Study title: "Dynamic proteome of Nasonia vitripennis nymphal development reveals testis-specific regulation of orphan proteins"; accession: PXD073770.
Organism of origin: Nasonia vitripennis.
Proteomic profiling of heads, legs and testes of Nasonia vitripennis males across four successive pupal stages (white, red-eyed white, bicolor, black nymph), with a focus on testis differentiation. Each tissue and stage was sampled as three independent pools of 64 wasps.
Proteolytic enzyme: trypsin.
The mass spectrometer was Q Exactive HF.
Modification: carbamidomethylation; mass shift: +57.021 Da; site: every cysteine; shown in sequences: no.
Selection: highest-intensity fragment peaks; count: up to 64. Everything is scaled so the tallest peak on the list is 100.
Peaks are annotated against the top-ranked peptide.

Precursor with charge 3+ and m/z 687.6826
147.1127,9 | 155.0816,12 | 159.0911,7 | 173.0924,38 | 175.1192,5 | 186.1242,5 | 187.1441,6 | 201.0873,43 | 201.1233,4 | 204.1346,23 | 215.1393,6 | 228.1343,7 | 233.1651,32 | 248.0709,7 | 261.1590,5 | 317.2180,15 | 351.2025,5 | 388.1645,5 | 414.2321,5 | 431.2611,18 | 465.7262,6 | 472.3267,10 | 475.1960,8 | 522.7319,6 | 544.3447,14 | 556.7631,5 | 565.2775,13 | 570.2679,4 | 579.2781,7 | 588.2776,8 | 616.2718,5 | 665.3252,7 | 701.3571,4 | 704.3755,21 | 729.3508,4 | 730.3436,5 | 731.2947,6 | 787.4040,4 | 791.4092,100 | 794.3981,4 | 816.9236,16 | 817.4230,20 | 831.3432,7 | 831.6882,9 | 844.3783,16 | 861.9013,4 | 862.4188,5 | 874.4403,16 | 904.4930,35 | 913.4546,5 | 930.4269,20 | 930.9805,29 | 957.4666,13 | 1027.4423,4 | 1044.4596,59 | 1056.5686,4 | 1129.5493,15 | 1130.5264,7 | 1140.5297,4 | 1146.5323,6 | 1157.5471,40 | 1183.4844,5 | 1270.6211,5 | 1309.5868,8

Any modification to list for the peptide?
Negative.

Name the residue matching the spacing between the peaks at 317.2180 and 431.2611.
It works out to 114.0431, which fits asparagine (N) (residue mass 114.0429).

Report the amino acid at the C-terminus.
Lysine [K].

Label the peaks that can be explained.
147.1127,y1 +K
204.1346,y2 +G
317.2180,y3 +L
431.2611,y4 +N
544.3447,y5 +I
704.3755,y6 +C
791.4092,y7 +S
904.4930,y8 +L
816.9236,y14 2+
874.4403,y15 2+ +D
930.9805,y16 2+ +I
201.0873,b2 +AE
930.4269,b8
1044.4596,b9 +N
522.7319,b9 2+
1157.5471,b10 +L
579.2781,b10 2+
1270.6211,b11 +L
186.1242,y2-H2O
414.2321,y4-NH3
1027.4423,b9-NH3
1140.5297,b10-NH3
570.2679,b10-H2O 2+
173.0924,a2
1129.5493,a10
201.1233,int(LS)
228.1343,int(NL)
248.0709,int(SC)
388.1645,int(CIN)
475.1960,int(SCIN)
817.4230,y14 2+ isotope

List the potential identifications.
AEIDTREDNLLSCINLGK, probability 99%

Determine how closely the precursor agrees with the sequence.
With a calculated m/z of 687.6809, the error comes to +2.5 ppm.

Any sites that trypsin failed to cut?
1, C-terminal to R6.

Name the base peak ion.
The ion y7 gives the peak at m/z 791.4092; it corresponds to the last 7 residues (SCINLGK), charge 1+.

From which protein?
Spectrin beta chain (A0A7M7QIP2), residues 1957 to 1974 (not unique: other genes encoding it, 8).